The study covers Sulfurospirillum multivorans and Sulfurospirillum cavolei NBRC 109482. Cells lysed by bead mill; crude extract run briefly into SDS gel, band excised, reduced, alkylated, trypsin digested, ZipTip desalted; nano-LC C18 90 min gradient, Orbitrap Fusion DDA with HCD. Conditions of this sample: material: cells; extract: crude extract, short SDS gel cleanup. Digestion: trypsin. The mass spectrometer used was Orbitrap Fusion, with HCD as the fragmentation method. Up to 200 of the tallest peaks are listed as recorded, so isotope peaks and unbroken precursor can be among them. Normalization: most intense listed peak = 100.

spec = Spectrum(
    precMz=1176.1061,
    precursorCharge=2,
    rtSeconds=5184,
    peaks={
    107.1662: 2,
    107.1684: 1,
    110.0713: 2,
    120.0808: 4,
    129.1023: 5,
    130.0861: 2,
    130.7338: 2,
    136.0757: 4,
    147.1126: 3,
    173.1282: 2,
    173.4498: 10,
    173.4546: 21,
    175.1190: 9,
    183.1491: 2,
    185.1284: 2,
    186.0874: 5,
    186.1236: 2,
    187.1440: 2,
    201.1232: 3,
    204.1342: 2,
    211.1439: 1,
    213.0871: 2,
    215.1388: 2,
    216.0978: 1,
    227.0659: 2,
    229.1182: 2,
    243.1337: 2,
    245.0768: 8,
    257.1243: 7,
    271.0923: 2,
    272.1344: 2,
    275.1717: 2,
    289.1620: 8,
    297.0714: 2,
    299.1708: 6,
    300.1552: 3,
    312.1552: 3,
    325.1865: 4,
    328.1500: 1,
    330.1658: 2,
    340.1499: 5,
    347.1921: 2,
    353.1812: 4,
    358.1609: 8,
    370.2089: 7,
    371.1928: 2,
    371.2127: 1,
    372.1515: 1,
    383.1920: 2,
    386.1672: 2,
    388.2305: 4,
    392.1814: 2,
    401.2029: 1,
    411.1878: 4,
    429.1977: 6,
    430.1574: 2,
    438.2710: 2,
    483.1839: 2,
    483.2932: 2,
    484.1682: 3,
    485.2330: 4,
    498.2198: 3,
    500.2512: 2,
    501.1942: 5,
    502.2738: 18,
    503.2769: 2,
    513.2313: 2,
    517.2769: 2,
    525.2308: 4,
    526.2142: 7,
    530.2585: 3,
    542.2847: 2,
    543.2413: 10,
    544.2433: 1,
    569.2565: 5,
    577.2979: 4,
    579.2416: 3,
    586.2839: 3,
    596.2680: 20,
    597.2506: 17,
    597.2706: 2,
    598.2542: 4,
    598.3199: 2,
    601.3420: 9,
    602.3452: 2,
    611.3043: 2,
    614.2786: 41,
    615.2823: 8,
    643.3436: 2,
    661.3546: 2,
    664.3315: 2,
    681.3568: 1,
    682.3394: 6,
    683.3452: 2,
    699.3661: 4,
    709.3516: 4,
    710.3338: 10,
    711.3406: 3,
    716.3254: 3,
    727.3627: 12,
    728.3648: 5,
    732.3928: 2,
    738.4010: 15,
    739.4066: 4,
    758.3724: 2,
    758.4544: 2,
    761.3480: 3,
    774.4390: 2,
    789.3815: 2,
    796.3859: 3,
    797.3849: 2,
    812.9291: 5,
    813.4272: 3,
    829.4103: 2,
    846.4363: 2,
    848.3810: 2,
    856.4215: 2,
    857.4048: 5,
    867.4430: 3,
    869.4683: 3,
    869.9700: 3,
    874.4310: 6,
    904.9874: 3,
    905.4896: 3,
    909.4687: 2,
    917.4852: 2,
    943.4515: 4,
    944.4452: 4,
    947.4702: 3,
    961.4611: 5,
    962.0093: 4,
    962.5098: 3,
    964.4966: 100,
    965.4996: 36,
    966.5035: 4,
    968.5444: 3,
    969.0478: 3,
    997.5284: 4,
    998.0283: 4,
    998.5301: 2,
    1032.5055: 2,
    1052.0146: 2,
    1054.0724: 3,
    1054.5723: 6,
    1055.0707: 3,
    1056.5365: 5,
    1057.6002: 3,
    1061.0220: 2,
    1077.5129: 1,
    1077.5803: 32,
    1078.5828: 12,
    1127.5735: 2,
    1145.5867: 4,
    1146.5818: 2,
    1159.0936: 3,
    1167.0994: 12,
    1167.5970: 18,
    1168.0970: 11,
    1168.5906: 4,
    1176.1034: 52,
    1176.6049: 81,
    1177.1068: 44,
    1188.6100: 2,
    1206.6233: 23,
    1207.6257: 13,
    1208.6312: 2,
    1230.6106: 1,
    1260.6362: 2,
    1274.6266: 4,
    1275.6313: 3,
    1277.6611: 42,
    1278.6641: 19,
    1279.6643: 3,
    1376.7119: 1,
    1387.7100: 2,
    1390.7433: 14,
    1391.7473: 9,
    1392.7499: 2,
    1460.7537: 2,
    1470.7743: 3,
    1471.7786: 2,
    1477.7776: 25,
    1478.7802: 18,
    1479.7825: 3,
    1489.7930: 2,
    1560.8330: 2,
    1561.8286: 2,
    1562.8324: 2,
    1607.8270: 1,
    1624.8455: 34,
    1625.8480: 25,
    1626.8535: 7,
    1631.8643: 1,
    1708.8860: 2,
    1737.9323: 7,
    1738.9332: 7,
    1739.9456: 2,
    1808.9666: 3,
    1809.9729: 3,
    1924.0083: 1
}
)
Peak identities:
| m/z | ion |
|---|---|
| 110.0713 | imm. H |
| 120.0808 | imm. F |
| 173.1282 | int. SL-CO |
| 175.1190 | y1 |
| 183.1491 | int. LP-CO |
| 185.1284 | int. IA |
| 186.0874 | int. AN |
| 201.1232 | int. SL |
| 211.1439 | int. LP |
| 215.1388 | int. EL-CO |
| 227.0659 | b2-H2O |
| 229.1182 | int. DI |
| 243.1337 | int. EL |
| 245.0768 | b2 |
| 257.1243 | int. ANA |
| 272.1344 | y2-NH3 |
| 289.1620 | y2 |
| 299.1708 | int. IAN |
| 300.1552 | int. DIA |
| 330.1658 | a3 |
| 340.1499 | b3-H2O |
| 358.1609 | b3 |
| 370.2089 | int. IANA |
| 371.2127 | int. IANA isotope |
| 388.2305 | y3 |
| 401.2029 | a4 |
| 411.1878 | b4-H2O |
| 429.1977 | b4 |
| 502.2738 | y4 |
| 503.2769 | y4 isotope |
| 525.2308 | b5-H2O |
| 526.2142 | b5-NH3 |
| 543.2413 | b5 |
| 544.2433 | b5 isotope |
| 586.2839 | a6 |
| 596.2680 | b6-H2O |
| 597.2506 | b6-NH3 |
| 597.2706 | b6-H2O isotope |
| 598.2542 | b6-NH3 isotope |
| 601.3420 | y5 |
| 602.3452 | y5 isotope |
| 614.2786 | b6 |
| 615.2823 | b6 isotope |
| 699.3661 | a7 |
| 709.3516 | b7-H2O |
| 710.3338 | b7-NH3 |
| 711.3406 | b7-NH3 isotope |
| 727.3627 | b7 |
| 728.3648 | b7 isotope |
| 738.4010 | y6 |
| 739.4066 | y6 isotope |
| 812.9291 | y14++ |
| 813.4272 | y14++ isotope |
| 846.4363 | a8 |
| 856.4215 | b8-H2O |
| 857.4048 | b8-NH3 |
| 867.4430 | y7 |
| 869.4683 | y15++ |
| 869.9700 | y15++ isotope |
| 874.4310 | b8 |
| 904.9874 | y16++ |
| 905.4896 | y16++ isotope |
| 943.4515 | b9-H2O |
| 944.4452 | b9-NH3 |
| 947.4702 | y8-NH3 |
| 961.4611 | b9 |
| 962.0093 | y17++ |
| 962.5098 | y17++ isotope |
| 964.4966 | y8 |
| 965.4996 | y8 isotope |
| 966.5035 | y8 2nd isotope |
| 997.5284 | y18++ |
| 998.0283 | y18++ isotope |
| 998.5301 | y18++ 2nd isotope |
| 1054.0724 | y19++ |
| 1054.5723 | y19++ isotope |
| 1055.0707 | y19++ 2nd isotope |
| 1056.5365 | b10-H2O |
| 1077.5803 | y9 |
| 1078.5828 | y9 isotope |
| 1127.5735 | b11-H2O |
| 1145.5867 | b11 |
| 1146.5818 | b11 isotope |
| 1167.0994 | prec-H2O++ |
| 1167.5970 | prec-H2O++ isotope |
| 1168.0970 | prec-H2O++ 2nd isotope |
| 1168.5906 | prec-H2O++ 3rd isotope |
| 1176.1034 | prec++ |
| 1176.6049 | prec++ isotope |
| 1177.1068 | prec++ 2nd isotope |
| 1188.6100 | y10-H2O |
| 1206.6233 | y10 |
| 1207.6257 | y10 isotope |
| 1208.6312 | y10 2nd isotope |
| 1260.6362 | y11-NH3 |
| 1274.6266 | b12 |
| 1275.6313 | b12 isotope |
| 1277.6611 | y11 |
| 1278.6641 | y11 isotope |
| 1279.6643 | y11 2nd isotope |
| 1387.7100 | b13 |
| 1390.7433 | y12 |
| 1391.7473 | y12 isotope |
| 1392.7499 | y12 2nd isotope |
| 1460.7537 | y13-NH3 |
| 1477.7776 | y13 |
| 1478.7802 | y13 isotope |
| 1479.7825 | y13 2nd isotope |
| 1607.8270 | y14-NH3 |
| 1624.8455 | y14 |
| 1625.8480 | y14 isotope |
| 1626.8535 | y14 2nd isotope |
| 1737.9323 | y15 |
| 1738.9332 | y15 isotope |
| 1739.9456 | y15 2nd isotope |
| 1808.9666 | y16 |
| 1809.9729 | y16 isotope |
Assignment: EDIANAIFSLAELPEHVNVNR
Estimated confidence: very high
Elemental formula: C103H163N29O34; Precursor error: +2.5 ppm; Bonds covered: 19 of 20; Organism: Sulfurospirillum multivorans; Measured neutral mass: 2350.198 Da; Stretches of unproven order: E1-D2